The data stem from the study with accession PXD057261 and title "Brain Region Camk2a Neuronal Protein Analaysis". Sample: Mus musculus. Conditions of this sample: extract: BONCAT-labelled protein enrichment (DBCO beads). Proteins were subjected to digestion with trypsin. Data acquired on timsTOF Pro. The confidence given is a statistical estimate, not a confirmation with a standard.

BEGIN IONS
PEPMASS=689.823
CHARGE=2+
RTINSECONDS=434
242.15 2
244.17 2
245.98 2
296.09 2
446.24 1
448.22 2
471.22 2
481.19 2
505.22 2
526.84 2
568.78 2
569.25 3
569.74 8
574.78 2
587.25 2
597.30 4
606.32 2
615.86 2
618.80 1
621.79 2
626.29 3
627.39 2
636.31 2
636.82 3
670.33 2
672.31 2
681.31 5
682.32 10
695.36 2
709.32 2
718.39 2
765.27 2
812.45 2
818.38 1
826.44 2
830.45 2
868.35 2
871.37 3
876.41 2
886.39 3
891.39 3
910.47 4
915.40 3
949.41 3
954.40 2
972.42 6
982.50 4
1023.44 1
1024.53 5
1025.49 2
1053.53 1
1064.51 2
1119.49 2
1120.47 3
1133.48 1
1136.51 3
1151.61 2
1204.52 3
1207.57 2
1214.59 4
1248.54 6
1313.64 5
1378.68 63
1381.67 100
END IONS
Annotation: 244.17 -> y2 +PK | 886.39 -> y7 | 569.25 -> y9++ +HN | 242.15 -> b2 +IQ | 972.42 -> b8 | 1119.49 -> y9-H2O | 1120.47 -> y9-NH3 | 1248.54 -> y10-NH3 | 868.35 -> b7-NH3 | 954.40 -> b8-H2O | 681.31 -> p-NH3++
Candidates:
* IQHNNDYSYPK [90%]
Chemical formula: C61H87N17O20; Calculated mass: 1377.6313 Da; Share of listed intensity explained: 11%; Cleavages seen: 4 of 10; Source protein: Trafficking protein particle complex 8 (Trappc8, A0A286YCX6); Taxon: Mus musculus; Precursor neutral mass: 1377.631 Da; Order taken from the database: I1-Q2, H3-N4, N5-S8, P10-K11